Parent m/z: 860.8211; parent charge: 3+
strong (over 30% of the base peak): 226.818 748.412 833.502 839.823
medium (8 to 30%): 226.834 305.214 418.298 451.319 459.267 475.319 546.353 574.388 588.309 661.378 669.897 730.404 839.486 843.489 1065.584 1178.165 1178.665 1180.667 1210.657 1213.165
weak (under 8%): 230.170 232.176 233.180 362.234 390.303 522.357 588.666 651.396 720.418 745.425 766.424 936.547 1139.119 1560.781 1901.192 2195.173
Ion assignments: 451.319 is y1, 522.357 is y2, 651.396 is y3, 766.424 is y4, 418.298 is b1, 475.319 is b2, 574.388 is b3, 936.547 is b6, 1065.584 is b7, 1178.665 is b8, 748.412 is y4-H2O, 390.303 is a1, 839.486 is p-CH4SO+++, 305.214 is intact tag, 839.823 is p-CH4SO+++ iso1
Suggested sequence: [TMTpro]-IGVSFQELGM[Oxidation]K[TMTpro]DEAK[TMTpro] - 0.99
Mods: a TMTpro tag on the N-terminus, oxidation on M10, a TMTpro tag on K11 and a TMTpro tag on K15 | Molecular formula: C96[13C]21H193N21[15N]6O34S | Calculated monoisotopic mass: 2579.4451 Da | Mass error: -1.4 ppm | Intensity explained: 49% | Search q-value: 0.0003 | Protein match: Uncharacterized protein (Bd0635, Q6MQ49) | Protein positions: 181-195 | Order not fixed by the main ion series: S4-Q6, G9-K11

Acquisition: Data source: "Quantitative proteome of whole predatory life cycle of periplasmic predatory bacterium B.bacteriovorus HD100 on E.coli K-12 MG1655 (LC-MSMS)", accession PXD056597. organism=Bdellovibrio bacteriovorus HD100. The sample: strain: HD100 and K-12 MG1655; material: cell pellet; genotype: wild type; medium: Ca/HEPES buffer. Digestion protease: trypsin. The instrument was Orbitrap Fusion Lumos.